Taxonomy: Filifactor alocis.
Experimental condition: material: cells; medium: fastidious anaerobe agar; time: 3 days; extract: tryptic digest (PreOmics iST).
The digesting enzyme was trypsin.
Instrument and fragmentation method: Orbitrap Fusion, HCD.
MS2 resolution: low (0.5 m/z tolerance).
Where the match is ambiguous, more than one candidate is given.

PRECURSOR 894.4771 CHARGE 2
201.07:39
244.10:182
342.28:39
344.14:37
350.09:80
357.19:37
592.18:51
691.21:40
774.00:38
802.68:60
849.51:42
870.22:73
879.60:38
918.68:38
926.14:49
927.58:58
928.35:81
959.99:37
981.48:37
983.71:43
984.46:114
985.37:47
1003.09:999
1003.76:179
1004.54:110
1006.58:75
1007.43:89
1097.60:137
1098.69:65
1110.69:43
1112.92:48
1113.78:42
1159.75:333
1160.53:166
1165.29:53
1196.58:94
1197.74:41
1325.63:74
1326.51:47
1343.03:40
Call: AYDIEVLNAVDEVIPK
Certainty: 99%
Elemental formula: C81H130N18O27
Monoisotopic mass: 1786.9353 Da
Precursor mass error: +2.4 ppm
Share of listed intensity explained: 26%
Cleavages seen: 7 of 15
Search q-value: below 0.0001
Protein: Uncharacterized protein (HMPREF0389_01271, D6GT33)
Order not fixed by the main ion series: A1-D3, N8-V13, P15-K16
Marked peaks:
y2	244.10
b3	350.09
y3	357.19
b5	592.18
b6	691.21
y9	984.46
y9 M+1	985.37
y10	1097.60
y10 M+1	1098.69
y11	1196.58
y11 M+1	1197.74
y12	1325.63
y12 M+1	1326.51